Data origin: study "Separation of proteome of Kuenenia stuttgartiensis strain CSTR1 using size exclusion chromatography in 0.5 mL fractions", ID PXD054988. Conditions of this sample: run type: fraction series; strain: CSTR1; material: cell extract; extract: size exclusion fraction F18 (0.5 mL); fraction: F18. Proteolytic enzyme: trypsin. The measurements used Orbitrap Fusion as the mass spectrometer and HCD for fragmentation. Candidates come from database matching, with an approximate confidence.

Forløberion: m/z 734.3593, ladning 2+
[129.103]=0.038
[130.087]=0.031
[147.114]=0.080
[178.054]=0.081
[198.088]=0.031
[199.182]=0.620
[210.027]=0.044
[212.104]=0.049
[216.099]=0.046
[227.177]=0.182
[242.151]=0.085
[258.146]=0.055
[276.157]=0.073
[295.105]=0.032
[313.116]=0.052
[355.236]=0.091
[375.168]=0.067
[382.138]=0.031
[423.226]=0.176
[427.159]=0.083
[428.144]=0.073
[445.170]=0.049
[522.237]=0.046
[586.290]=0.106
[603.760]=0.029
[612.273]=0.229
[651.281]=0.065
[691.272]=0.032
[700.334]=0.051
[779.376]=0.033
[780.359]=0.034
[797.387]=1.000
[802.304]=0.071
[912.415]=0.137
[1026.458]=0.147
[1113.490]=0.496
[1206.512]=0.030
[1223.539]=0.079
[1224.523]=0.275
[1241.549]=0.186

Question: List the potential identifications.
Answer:
#1 IIQSNDPNYFEK 0.99

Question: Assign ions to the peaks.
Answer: 147.114 = y1, 276.157 = y2, 423.226 = y3, 586.290 = y4, 700.334 = y5, 797.387 = y6, 912.415 = y7, 1026.458 = y8, 1113.490 = y9, 1241.549 = y10, 227.177 = b2, 355.236 = b3, 129.103 = y1-H2O, 130.087 = y1-NH3, 258.146 = y2-H2O, 779.376 = y6-H2O, 780.359 = y6-NH3, 1223.539 = y10-H2O, 1224.523 = y10-NH3, 612.273 = y10-H2O++, 199.182 = a2, 198.088 = internal QS-H2O, 212.104 = internal PN, 216.099 = internal QS, 242.151 = internal IQ, 375.168 = internal PNY, 445.170 = internal QSND, 522.237 = internal PNYF, 651.281 = internal PNYFE

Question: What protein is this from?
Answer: Inositol-1-monophosphatase (suhB, A0A6G7GMG4, Kuenenia stuttgartiensis), residues 263 to 274.

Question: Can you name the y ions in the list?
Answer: y1, y2, y3, y4, y5, y6, y7, y8, y9 and y10.